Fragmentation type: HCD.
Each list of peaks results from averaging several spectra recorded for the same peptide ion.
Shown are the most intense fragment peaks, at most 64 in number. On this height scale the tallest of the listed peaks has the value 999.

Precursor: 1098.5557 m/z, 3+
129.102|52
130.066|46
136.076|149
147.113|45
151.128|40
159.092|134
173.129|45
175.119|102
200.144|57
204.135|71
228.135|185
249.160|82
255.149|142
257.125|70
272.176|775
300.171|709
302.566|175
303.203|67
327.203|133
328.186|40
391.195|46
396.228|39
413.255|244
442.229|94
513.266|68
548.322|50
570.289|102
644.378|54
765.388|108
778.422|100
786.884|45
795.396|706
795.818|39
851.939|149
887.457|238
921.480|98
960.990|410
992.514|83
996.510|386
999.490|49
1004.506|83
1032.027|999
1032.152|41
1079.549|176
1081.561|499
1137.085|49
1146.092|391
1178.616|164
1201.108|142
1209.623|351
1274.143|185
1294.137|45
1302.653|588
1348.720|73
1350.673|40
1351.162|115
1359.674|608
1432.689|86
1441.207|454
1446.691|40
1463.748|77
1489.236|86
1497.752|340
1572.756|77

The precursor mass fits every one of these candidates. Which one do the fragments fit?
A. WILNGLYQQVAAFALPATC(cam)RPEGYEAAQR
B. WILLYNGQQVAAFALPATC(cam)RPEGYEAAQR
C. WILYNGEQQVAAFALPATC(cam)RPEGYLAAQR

Candidate C, WILYNGEQQVAAFALPATC(cam)RPEGYLAAQR.

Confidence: secure, 99%
Peak identities:
136.076 imm. Y
159.092 imm. W
175.119 y1
200.144 internal QV-CO
228.135 internal QV
257.125 internal QQ
272.176 a2
300.171 b2
391.195 internal LYN
413.255 b3
778.422 y7
786.884 y14-NH3 2+
795.396 y14 2+
851.939 y15 2+
887.457 y16 2+
960.990 y17 2+
996.510 y18 2+
1032.027 y19 2+
1081.561 y20 2+
1201.108 y22-NH3 2+
1209.623 y22 2+
1274.143 y23 2+
1294.137 y24-NH3 2+
1302.653 b11
1350.673 y25-H2O 2+
1351.162 y25-NH3 2+
1359.674 y25 2+
1432.689 y26-NH3 2+
1441.207 y26 2+
1489.236 y27-NH3 2+
1497.752 y27 2+
1572.756 y14-NH3